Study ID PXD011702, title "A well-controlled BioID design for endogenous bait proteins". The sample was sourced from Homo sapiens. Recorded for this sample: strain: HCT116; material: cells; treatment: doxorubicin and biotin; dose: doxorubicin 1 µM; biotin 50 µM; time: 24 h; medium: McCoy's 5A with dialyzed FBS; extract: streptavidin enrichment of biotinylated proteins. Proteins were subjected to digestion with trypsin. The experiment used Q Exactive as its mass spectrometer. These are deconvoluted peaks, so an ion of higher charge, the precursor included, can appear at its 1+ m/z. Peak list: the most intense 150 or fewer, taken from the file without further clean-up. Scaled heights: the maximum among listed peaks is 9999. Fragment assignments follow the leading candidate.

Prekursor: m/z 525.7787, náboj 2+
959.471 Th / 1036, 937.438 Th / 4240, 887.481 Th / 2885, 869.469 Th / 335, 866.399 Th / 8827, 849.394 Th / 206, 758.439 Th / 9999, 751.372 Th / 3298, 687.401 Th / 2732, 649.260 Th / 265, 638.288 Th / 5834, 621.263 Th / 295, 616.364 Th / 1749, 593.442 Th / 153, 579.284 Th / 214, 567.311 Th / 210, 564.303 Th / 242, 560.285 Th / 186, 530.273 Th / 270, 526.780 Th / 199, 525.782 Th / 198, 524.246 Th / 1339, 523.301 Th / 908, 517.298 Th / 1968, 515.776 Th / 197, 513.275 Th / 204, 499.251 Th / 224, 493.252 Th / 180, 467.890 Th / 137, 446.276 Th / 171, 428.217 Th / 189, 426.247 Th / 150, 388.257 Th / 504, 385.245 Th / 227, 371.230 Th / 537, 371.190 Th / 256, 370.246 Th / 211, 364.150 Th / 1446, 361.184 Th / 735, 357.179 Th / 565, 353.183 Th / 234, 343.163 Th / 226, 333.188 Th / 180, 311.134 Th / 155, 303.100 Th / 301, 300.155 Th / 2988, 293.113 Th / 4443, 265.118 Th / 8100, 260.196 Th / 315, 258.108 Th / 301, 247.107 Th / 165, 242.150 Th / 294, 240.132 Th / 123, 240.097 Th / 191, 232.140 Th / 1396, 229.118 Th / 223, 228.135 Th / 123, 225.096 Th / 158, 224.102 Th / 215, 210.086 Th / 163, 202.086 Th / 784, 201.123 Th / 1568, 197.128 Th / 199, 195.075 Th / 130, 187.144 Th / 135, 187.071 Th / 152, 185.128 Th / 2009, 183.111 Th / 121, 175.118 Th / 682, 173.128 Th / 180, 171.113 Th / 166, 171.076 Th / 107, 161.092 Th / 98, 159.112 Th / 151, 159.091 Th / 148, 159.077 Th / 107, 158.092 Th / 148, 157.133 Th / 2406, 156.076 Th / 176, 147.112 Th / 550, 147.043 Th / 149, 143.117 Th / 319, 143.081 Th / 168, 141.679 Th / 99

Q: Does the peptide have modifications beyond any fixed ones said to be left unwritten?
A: The answer is no.

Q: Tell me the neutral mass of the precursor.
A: 1049.543 Da, found by subtracting 1.00728 from the m/z and multiplying the difference by 2.

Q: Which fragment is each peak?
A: 143.081 is internal AA; 143.117 is internal AV-CO; 147.112 is y1; 171.113 is internal AV; 201.123 is internal VE-CO; 229.118 is internal VE; 240.097 is internal EQ-H2O; 242.150 is internal QL; 258.108 is internal EQ; 260.196 is y2; 265.118 is a2; 293.113 is b2; 300.155 is internal AVE; 353.183 is internal EQL-H2O; 357.179 is internal VEQ; 364.150 is b3; 370.246 is y3-H2O; 371.190 is internal EQL; 371.230 is y3-NH3; 388.257 is y3; 517.298 is y4; 616.364 is y5; 687.401 is y6; 758.439 is y7; 869.469 is y8-H2O; 887.481 is y8

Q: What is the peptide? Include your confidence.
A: YEAAVEQLK 99%

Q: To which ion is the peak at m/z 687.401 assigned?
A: The m/z 687.401 peak is y6, meaning the last 6 residues (AVEQLK), charge 1+.

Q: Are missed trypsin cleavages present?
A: None were missed.

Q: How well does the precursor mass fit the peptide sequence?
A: The error is +3.3 ppm, given a calculated m/z of 525.7769.

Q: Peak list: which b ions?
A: b2 and b3.